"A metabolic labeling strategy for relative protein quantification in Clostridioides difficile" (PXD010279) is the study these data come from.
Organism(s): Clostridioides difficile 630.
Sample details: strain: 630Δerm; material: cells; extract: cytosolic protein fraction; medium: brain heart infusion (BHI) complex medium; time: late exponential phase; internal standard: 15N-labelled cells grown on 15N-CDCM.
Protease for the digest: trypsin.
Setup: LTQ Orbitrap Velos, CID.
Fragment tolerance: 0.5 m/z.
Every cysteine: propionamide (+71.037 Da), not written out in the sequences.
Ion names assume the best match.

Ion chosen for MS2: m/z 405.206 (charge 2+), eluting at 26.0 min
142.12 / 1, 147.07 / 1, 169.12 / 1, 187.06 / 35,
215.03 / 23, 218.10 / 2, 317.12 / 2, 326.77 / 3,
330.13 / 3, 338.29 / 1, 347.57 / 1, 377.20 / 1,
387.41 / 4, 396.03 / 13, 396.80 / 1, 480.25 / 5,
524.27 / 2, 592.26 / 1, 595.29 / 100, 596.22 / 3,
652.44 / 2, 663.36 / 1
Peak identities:
147.07,y(1)
218.10,y(2)
480.25,y(4)
595.29,y(5)
215.03,b(2)
330.13,b(3)
592.26,b(5)
187.06,a(2)
396.03,precursor-H2O++
596.22,y(5) isotope
Assignment: DVDYVAK, 0.99
Modifications: none | Elemental formula: C36H56N8O13 | Share of listed intensity explained: 90% | Backbone bonds with an ion: 4 of 6 | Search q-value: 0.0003 | Protein match: Protein translocase subunit SecA 1 (secA1, Q18CN0) | Protein's organism: Clostridioides difficile | Observed mass: 808.397 Da | Residues the ladder does not order: D1-V2, Y4-V5